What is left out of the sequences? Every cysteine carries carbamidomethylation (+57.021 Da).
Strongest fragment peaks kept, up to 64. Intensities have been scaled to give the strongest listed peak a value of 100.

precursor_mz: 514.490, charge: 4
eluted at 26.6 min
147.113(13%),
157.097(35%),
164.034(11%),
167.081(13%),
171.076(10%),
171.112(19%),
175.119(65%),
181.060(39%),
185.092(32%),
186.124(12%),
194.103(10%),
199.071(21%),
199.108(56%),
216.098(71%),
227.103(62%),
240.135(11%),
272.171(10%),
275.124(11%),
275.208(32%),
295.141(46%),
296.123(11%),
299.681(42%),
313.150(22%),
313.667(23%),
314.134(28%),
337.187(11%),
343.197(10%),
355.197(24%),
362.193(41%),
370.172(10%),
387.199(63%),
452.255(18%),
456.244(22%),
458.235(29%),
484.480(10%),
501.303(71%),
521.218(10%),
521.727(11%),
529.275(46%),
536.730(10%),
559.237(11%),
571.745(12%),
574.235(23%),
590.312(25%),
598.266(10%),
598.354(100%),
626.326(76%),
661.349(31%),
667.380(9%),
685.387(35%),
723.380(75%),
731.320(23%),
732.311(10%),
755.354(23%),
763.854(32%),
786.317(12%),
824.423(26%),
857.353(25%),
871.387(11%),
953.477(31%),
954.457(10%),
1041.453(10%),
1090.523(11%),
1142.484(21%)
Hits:
1. SQPSQPSDHHETPPAAPDR as its M+1 isotope, probability 90%
Modifications: none | Elemental formula: C85H128N28O32 | Share of listed intensity explained: 53% | Bonds covered: 12 of 18 | Source protein: Neural cell adhesion molecule L1-like protein (CHL1, O00533)
Identified fragments: y1 at 175.119; y3 at 387.199; y3^2+ at 194.103; y4 at 458.235; y5 at 529.275; y6 at 626.326; y6^2+ at 313.667; y7 at 723.380; y7^2+ at 362.193; y8 at 824.423; y9 at 953.477; y10 at 1090.523; y14^2+ at 763.854; b2 at 216.098; b3 at 313.150; y3-NH3 at 370.172; b2-NH3 at 199.071; b3-H2O at 295.141; b3-NH3 at 296.123; internal-PS-CO at 157.097; internal-PS-H2O at 167.081; internal-TP-CO at 171.112; internal-PS at 185.092; internal-TP at 199.108; internal-PAA at 240.135; internal-HH at 275.124; internal-PPAA at 337.187; internal-PSDHH at 574.235

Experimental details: Origin (species): Homo sapiens. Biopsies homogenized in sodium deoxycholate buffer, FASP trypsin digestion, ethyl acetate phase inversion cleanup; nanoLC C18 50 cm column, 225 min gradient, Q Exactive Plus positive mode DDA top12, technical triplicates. Sample conditions: material: colon mucosa biopsy (sigmoid); clinical group: healthy control; method: nanoLC C18, Q Exactive Plus, positive DDA, label-free. Proteolytic enzyme: trypsin. Precursor fragmentation: HCD.